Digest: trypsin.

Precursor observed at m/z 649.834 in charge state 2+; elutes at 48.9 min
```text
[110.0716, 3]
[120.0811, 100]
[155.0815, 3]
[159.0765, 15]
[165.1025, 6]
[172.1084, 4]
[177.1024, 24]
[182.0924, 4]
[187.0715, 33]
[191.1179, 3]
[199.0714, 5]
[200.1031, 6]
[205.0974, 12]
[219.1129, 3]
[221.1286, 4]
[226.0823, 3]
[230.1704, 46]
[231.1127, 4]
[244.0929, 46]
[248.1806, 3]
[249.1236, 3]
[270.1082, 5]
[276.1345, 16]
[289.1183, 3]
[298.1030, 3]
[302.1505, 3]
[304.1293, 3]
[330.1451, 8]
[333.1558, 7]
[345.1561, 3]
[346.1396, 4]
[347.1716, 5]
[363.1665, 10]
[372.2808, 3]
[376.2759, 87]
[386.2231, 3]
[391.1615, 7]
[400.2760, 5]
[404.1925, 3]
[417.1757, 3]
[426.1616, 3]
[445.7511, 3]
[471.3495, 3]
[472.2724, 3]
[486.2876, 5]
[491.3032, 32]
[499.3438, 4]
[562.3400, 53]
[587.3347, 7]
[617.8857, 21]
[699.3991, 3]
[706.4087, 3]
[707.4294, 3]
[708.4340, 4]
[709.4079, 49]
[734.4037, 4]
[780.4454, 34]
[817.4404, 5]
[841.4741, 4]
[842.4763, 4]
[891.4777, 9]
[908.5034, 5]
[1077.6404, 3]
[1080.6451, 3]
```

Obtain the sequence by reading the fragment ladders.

The precursor appears at m/z 649.834 with charge 2+; its neutral mass is 1297.653 Da.

y ions in order from the C-terminus, measured from water plus a proton (19.018):
y1 376.2759: +357.2581 = K(+229.16)
y2 491.3032: +115.0273 = D
y3 562.3400: +71.0368 = A
y4 709.4079: +147.0679 = F
y5 780.4454: +71.0375 = A
y6 908.5034: +128.0580 = Q
From: last y ion; to: whole peptide (MH+); difference: 390.16 = a gap (residues unknown)

b ladder (N-terminus first), start = proton (1.007):
b 187.0715: +186.0642 = a gap, perhaps W, or A + D, or E + G
b 244.0929: +57.0214 = G
b 391.1615: +147.0686 = F

The steps fix {186.0642}GFQAFADK[+229.1629], where a mass stands for residues that they leave open.

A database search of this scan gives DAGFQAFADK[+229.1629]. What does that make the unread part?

DA accounts for the 186.0642 gap (calc. 186.064).
Total: 1297.651 Da calculated, 1297.653 Da from the precursor.

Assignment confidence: very high, 99%
Peak annotations: 120.0811 (imm(F)), 159.0765 (a2), 172.1084 (internal QA-CO), 177.1024 (internal GF-CO), 187.0715 (b2), 191.1179 (internal AF-CO), 200.1031 (internal QA), 205.0974 (internal GF), 219.1129 (internal AF), 226.0823 (b3-H2O), 230.1704 (whole tag), 244.0929 (b3), 276.1345 (internal FQ), 333.1558 (internal GFQ), 347.1716 (internal FQA), 363.1665 (a4), 376.2759 (y1), 391.1615 (b4), 404.1925 (internal AGFQ), 445.7511 (y6-H2O 2+), 491.3032 (y2), 562.3400 (y3), 709.4079 (y4), 780.4454 (y5), 891.4777 (y6-NH3), 908.5034 (y6)